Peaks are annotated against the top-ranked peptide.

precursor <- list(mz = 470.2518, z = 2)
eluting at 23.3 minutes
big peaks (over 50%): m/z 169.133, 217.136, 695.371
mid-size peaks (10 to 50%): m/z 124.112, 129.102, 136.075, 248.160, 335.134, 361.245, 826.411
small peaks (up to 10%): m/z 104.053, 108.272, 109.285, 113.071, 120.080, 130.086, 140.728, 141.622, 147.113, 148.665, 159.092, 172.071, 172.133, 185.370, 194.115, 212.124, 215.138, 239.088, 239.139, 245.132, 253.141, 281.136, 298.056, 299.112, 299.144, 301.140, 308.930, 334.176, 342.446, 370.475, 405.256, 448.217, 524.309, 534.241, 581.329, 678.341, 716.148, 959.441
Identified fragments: {"imm. M": 104.053, "y1-H2O": 129.102, "y1-NH3": 130.086, "imm. Y": 136.075, "y1": 147.113, "internal NG": 172.071, "internal LT": 215.138, "a2": 217.136, "b2": 245.132, "y2": 248.160, "internal GYL": 334.176, "internal NGY": 335.134, "y3": 361.245, "internal NGYL": 448.217, "y4": 524.309, "y5": 581.329, "y6-NH3": 678.341, "y6": 695.371, "y7": 826.411}
Candidates, best first:
  LMNGYLTK	near certain
Modified residues: none | Chemical formula: C42H70N10O12S | Monoisotopic mass: 938.4895 Da | Explained intensity: 63% | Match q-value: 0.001

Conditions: Taxon: Clostridioides difficile 630. Sonication lysis, membrane enrichment by ultracentrifugation with high-salt/carbonate washes, cytosolic supernatant; SDS-PAGE, lanes cut into slices, in-gel trypsin digestion; nanoLC C18 80 min gradient; cytosol on LTQ Orbitrap XL top5, membrane on Q Exactive top10. Experimental condition: strain: 630Δerm; genotype: wild type; material: cells; medium: brain heart infusion; treatment: none (control, before nisin); time: 0 min; extract: membrane fraction; method: Q Exactive, top10 DDA. The proteins had been digested by trypsin. These are HCD spectra.